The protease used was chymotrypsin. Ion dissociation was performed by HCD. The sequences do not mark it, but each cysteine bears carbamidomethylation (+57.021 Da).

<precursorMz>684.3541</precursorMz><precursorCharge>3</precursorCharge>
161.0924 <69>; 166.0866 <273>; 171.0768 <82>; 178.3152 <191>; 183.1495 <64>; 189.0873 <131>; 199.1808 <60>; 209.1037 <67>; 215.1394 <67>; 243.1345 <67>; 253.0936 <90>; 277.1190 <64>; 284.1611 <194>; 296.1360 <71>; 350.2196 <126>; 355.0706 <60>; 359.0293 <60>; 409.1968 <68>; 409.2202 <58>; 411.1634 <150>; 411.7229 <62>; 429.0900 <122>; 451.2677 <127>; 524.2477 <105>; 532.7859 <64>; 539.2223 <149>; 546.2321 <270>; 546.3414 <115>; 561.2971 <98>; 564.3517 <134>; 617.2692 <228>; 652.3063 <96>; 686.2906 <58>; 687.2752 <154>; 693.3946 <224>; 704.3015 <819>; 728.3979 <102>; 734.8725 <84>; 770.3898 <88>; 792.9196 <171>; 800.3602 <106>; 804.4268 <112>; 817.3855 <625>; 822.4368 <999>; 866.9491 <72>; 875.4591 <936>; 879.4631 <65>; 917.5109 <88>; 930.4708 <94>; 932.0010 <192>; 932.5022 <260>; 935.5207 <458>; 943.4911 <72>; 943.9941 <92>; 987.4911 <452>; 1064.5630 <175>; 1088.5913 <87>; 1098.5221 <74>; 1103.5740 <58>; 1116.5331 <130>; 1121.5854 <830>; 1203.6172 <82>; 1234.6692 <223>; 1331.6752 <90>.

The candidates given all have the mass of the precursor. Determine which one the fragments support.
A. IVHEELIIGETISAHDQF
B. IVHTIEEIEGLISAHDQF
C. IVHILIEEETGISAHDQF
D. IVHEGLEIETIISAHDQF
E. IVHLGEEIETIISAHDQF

B, which is IVHTIEEIEGLISAHDQF. The counts of b and y ions that match are 11 for A, 23 for B, 10 for C, 13 for D and 13 for E.

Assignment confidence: 0.99
Identified fragments: b7 at 822.4368; b10 at 1121.5854; y6 at 704.3015; y7 at 817.3855; b8 at 935.5207; y9 at 987.4911; y1 at 166.0866; y4 at 546.2321; y5 at 617.2692; b6 at 693.3946; b11 at 1234.6692; b9 at 1064.5630; y6-NH3 at 687.2752; int. SAHD at 411.1634; b5 at 564.3517; y10 at 1116.5331; b4 at 451.2677; b3 at 350.2196; b5-H2O at 546.3414; b7-H2O at 804.4268; y7-NH3 at 800.3602; b10^2 at 561.2971; y8 at 930.4708; b17^2 iso1 at 943.9941; int. HD at 253.0936; b8-H2O at 917.5109; y10-H2O at 1098.5221; b17^2 at 943.4911; int. SAH at 296.1360; y7^2 at 409.1968; int. AH at 209.1037; int. IE at 243.1345; int. TI at 215.1394; b16^2 at 879.4631; y2-NH3 at 277.1190; b9^2 at 532.7859; b7^2 at 411.7229; y6-H2O at 686.2906; b10-H2O at 1103.5740; int. ISAH at 409.2202